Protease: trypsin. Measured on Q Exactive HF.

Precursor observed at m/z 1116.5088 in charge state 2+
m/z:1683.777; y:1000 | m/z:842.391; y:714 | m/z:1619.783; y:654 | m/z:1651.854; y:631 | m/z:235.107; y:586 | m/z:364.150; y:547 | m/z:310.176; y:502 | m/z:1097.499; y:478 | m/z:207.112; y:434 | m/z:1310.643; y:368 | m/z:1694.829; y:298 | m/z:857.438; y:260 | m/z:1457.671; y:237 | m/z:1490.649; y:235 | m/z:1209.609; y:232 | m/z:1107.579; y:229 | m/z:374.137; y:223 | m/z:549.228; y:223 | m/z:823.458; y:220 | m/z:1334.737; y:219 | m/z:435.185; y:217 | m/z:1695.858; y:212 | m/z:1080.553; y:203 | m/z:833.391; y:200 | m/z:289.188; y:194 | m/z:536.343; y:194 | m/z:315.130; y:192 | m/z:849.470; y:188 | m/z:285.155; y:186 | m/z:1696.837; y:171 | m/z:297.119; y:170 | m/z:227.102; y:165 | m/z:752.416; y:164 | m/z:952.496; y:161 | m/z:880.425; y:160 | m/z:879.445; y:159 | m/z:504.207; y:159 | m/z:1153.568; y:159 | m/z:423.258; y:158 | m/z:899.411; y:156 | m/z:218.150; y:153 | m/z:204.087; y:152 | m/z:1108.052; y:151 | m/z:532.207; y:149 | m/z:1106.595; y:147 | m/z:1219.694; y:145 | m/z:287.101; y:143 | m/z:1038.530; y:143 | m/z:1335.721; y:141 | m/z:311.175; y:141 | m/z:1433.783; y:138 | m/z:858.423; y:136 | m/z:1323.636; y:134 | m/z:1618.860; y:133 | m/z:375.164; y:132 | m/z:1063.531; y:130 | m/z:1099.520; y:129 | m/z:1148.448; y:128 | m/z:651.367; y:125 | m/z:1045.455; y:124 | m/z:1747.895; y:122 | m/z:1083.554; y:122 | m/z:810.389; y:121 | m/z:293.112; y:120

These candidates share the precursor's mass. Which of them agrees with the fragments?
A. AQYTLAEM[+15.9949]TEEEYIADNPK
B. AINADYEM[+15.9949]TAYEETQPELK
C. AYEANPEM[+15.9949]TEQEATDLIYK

C, AYEANPEM[+15.9949]TEQEATDLIYK. Match counts for b and y ions: 0 for A, 0 for B and 17 for C.

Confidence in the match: firm
Peak labels: 310.176 -> y2; 423.258 -> y3; 536.343 -> y4; 651.367 -> y5; 752.416 -> y6; 823.458 -> y7; 952.496 -> y8; 1080.553 -> y9; 1310.643 -> y11; 1457.671 -> y12; 1683.777 -> y14; 842.391 -> y14 2+; 899.411 -> y15 2+; 235.107 -> b2; 364.150 -> b3; 435.185 -> b4; 549.228 -> b5; 1063.531 -> y9-NH3; 1619.783 -> y14-CH4SO; 810.389 -> y14-CH4SO 2+; 833.391 -> y14-H2O 2+; 532.207 -> b5-NH3; 207.112 -> a2; 227.102 -> int(PE); 293.112 -> int(YE); 297.119 -> int(EAN-H2O); 315.130 -> int(EAN); 374.137 -> int(PEM[+15.9949])